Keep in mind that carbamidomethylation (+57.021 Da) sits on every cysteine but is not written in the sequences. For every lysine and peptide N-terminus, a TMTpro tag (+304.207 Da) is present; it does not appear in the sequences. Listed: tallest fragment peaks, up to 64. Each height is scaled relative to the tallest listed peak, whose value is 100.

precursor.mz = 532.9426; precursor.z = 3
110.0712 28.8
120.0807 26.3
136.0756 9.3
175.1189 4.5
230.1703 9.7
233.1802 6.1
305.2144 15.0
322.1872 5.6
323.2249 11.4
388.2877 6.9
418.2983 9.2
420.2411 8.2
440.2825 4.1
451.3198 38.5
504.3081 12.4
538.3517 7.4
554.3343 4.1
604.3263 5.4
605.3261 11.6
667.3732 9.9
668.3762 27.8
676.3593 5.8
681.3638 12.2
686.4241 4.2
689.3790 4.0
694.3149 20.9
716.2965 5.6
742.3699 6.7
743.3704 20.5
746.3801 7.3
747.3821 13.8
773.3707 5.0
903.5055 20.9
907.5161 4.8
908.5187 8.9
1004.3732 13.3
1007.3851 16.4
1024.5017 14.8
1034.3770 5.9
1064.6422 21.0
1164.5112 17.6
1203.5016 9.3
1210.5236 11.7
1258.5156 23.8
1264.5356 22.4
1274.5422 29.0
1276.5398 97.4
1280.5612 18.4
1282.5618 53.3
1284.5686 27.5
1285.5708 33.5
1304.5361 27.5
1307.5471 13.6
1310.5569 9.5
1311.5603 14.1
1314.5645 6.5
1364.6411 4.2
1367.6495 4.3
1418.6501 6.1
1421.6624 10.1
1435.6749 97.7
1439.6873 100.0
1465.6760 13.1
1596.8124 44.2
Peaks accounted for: -
Best match: unidentified
Precursor neutral mass: 1595.806 Da

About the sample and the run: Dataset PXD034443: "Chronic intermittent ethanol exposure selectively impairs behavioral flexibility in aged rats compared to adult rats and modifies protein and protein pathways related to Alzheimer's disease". The biological source of the sample is Rattus norvegicus. Conditions of this sample: material: hippocampus; time: aged (70 weeks old at start); tmt mix: ethanol gavage and water gavage rats; fraction: 8. The digestion used trypsin. Analysis was carried out on Q Exactive HF.